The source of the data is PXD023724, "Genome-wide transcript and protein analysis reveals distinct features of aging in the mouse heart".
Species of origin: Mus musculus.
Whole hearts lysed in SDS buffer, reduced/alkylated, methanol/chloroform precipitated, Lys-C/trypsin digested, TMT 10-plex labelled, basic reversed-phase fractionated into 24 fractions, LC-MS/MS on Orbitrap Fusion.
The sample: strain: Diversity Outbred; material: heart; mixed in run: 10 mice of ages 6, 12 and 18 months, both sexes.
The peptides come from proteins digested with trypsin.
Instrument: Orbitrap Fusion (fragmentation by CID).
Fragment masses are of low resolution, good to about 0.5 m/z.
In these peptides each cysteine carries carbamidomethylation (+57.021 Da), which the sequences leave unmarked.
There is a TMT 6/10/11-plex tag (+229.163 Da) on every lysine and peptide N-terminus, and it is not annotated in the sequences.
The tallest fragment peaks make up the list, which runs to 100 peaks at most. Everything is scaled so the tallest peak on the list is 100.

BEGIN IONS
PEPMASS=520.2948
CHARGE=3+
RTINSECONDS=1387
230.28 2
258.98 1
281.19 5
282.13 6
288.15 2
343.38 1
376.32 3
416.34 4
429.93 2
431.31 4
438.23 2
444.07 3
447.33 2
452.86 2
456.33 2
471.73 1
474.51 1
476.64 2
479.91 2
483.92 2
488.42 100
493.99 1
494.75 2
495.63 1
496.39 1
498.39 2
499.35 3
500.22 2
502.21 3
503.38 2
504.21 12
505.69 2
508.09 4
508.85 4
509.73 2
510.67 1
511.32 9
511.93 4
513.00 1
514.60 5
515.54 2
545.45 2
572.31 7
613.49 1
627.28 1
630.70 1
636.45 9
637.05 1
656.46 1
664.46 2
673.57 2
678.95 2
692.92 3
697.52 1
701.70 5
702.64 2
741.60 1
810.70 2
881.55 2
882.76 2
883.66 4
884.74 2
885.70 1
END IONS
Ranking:
1) RMLQQQEQLR (very high)
Formula: C62[13C]4H116N21[15N]O19S
Monoisotopic mass: 1557.8612 Da
Cleavages seen: 4 of 9
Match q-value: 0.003
Protein: Pericentriolar material 1 protein (Pcm1, Q9R0L6)
Residues: 285-294
Order not fixed by the main ion series: R1-Q6
Fragment ions:
416.34  y3
508.09  b6^2
572.31  b7^2
636.45  b8^2
692.92  b9^2